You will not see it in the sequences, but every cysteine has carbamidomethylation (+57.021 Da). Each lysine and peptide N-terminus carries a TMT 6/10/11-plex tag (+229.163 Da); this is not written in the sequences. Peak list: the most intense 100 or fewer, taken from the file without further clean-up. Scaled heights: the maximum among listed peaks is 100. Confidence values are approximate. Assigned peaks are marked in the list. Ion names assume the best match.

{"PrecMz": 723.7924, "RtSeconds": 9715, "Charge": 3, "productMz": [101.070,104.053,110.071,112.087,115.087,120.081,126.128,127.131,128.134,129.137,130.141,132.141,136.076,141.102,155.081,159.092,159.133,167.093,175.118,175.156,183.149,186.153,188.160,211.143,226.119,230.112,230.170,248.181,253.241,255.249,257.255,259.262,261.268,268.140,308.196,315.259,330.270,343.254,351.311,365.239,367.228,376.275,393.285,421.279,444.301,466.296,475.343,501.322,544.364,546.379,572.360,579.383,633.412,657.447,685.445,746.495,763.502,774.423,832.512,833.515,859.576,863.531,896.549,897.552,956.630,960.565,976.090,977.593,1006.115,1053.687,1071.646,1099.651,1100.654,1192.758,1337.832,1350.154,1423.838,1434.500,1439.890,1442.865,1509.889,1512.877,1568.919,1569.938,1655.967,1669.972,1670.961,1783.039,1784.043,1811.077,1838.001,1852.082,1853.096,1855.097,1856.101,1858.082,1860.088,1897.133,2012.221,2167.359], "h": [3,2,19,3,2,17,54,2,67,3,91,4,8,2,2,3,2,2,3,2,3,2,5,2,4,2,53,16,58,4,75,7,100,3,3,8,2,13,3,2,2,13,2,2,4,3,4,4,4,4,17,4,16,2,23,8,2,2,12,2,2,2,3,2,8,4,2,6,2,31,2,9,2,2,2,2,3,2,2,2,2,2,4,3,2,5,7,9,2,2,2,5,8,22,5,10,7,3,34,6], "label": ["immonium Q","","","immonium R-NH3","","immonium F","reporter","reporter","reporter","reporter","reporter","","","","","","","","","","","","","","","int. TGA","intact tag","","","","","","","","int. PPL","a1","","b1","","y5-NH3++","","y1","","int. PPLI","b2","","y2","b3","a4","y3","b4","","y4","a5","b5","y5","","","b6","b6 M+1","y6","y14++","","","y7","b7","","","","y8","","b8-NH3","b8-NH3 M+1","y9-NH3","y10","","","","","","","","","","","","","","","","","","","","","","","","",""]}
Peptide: LTGALFQRPPLISAVK
ID confidence: high, 99%
Alternative assignments: none found
Mods: only the fixed ones
Error: +4.7 ppm
Share of listed intensity explained: 49%
Backbone bonds with an ion: 15 of 15
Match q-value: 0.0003
From protein: Uncharacterized protein (MGAL_10B092275B, A0A8B6CLZ5)
Position in protein: 193-208
Protein's organism: Mytilus galloprovincialis
Precursor neutral mass: 2168.355 Da

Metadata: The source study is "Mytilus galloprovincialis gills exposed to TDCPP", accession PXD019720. The sample is from Mytilus galloprovincialis. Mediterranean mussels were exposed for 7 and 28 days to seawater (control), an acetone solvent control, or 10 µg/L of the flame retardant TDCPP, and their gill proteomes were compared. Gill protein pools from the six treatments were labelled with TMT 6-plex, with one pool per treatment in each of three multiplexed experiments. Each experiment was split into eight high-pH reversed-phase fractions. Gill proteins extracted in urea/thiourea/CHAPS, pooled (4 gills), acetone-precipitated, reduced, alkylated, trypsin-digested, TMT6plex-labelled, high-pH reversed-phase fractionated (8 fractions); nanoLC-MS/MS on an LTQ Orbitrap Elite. Sample details: run type: fraction series; material: gills; mixed conditions: control, solvent control (acetone) and TDCPP 10 µg/L at 7 and 28 days; extract: high pH reversed-phase peptide fraction; fraction: fraction 8. The protease used was trypsin. Analysis was carried out on LTQ Orbitrap Elite.